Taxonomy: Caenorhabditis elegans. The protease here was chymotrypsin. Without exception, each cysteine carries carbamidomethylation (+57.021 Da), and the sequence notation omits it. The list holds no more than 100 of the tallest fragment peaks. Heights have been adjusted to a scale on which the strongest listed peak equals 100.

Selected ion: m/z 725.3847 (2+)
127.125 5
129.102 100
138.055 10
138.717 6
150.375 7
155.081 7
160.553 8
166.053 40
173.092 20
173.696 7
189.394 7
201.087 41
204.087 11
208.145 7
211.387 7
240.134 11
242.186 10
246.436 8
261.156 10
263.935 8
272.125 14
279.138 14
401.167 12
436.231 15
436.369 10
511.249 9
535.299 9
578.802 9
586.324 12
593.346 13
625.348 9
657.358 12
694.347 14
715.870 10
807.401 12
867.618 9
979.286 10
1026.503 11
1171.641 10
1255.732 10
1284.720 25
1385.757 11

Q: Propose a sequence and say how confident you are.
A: {"AEAEKKVSKEALM(+15.99)": "confident"}

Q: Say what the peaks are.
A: 166.053 y1, 279.138 y2, 694.347 y6, 625.348 y11²⁺, 201.087 b2, 272.125 b3, 401.167 b4, 657.358 b6, 1171.641 b11, 586.324 b11²⁺, 1284.720 b12, 593.346 y11-CH4SO²⁺, 511.249 b5-H2O, 173.092 a2

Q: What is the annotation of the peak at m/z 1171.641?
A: That's b11 at m/z 1171.641, in other words the first 11 residues (AEAEKKVSKEA), charge 1+.

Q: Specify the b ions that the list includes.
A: b2, b3, b4, b6, b11 and b12.

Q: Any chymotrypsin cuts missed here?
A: 1, C-terminal to L12.